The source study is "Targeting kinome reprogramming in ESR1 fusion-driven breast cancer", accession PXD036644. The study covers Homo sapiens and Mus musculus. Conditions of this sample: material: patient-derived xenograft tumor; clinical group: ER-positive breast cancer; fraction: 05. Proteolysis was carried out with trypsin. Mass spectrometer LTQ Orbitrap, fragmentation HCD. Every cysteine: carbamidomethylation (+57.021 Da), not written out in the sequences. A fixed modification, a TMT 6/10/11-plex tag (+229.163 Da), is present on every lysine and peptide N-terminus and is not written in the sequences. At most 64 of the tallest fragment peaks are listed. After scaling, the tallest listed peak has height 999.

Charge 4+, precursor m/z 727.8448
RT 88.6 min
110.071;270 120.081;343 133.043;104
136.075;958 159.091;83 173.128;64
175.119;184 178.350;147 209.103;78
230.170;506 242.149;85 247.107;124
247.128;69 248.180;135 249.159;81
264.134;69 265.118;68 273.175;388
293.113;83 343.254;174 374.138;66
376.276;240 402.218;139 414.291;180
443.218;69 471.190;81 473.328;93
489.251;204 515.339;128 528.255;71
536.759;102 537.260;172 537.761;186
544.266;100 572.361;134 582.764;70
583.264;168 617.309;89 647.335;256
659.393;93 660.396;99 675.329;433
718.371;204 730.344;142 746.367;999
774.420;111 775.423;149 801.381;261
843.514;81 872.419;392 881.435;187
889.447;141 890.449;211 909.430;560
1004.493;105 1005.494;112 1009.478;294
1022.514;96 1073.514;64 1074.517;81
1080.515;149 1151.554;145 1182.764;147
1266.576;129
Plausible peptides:
* GDSWAYIQYESLDAAHAAWTHMR [0.99]
Elemental formula: C128[13C]4H187N34[15N]O38S
Calculated monoisotopic mass: 2907.3602 Da
Error: -3.5 ppm
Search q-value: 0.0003
Order not fixed by the main ion series: G1-D2, Q8-L12, H21-M22
Assigned peaks: 110.071 (immonium H), 136.075 (immonium Y), 159.091 (immonium W), 175.119 (y1+), 209.103 (internal-AH), 230.170 (intact tag), 242.149 (internal-IQ), 265.118 (internal-YE-CO), 293.113 (internal-YE), 402.218 (b2+), 443.218 (y3+), 489.251 (b3+), 544.266 (y4+), 647.335 (a4+), 675.329 (b4+), 718.371 (a5+), 730.344 (y5+), 746.367 (b5+), 801.381 (y6+), 872.419 (y7+), 881.435 (a6+), 909.430 (b6+), 1009.478 (y8+), 1022.514 (b7+), 1080.515 (y9+), 1151.554 (y10+), 1266.576 (y11+)